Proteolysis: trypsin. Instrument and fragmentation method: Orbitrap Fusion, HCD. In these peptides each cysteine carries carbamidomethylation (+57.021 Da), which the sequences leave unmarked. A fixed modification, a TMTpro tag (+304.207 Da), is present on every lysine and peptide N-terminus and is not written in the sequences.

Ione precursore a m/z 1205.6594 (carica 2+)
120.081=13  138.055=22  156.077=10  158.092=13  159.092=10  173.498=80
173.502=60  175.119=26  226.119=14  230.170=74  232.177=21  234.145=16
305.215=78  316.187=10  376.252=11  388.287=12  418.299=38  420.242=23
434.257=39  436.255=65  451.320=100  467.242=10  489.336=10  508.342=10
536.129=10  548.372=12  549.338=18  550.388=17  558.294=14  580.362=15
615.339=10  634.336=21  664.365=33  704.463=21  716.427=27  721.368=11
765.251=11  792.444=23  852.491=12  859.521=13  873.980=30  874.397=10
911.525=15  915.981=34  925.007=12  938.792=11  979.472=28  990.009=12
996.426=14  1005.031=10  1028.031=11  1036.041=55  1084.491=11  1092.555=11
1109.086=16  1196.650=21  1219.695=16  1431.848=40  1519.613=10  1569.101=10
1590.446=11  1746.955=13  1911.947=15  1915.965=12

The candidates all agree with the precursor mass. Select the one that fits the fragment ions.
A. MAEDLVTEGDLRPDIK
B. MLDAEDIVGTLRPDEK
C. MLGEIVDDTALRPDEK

Best fit: B

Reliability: 99%
Fragment ions:
451.320  y1 +K
580.362  y2 +E
792.444  y4 +PD
1219.695  y8
1431.848  y10 +IV
716.427  y10²⁺
1746.955  y13 +AED
873.980  y13²⁺
436.255  b1 +M
549.338  b2 +L
664.365  b3 +D
979.472  b6 +AED
1092.555  b7 +I
915.981  b14²⁺
1196.650  precursor-H2O²⁺
305.215  intact tag